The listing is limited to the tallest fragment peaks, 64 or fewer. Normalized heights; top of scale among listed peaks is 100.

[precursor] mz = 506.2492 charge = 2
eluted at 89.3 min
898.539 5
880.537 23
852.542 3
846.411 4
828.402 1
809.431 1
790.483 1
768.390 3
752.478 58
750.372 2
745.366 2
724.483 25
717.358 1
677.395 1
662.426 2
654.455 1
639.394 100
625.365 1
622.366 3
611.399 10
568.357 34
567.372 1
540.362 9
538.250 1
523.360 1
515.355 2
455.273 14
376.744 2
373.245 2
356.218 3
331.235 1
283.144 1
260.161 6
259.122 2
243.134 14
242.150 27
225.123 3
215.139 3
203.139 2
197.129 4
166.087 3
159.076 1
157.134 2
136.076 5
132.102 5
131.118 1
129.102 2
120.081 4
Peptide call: SDLRSWTF
Confidence in the match: 90%
Mods: none | Elemental formula: C46H66N12O14 | Monoisotopic mass: 1010.4821 Da | Intensity explained: 4% | Cleavages seen: 3 of 7 | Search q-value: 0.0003 | Protein's organism: Homo sapiens | Order not fixed by the main ion series: S1-D2, L3-W6
Annotation:
ion	m/z
immonium F	120.081
y(1)	166.087
b(6)	745.366
y(6)	809.431
b(7)-H2O	828.402
b(7)	846.411

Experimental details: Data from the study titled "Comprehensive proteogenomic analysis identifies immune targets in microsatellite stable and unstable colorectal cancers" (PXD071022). Species: Homo sapiens. Sample conditions: material: primary tumor tissue (large intestine); clinical group: colorectal adenocarcinoma; extract: HLA class I peptides (W6/32 immunoprecipitation). Measurement was carried out with no protease digestion. Instrument for these spectra: Orbitrap Ascend.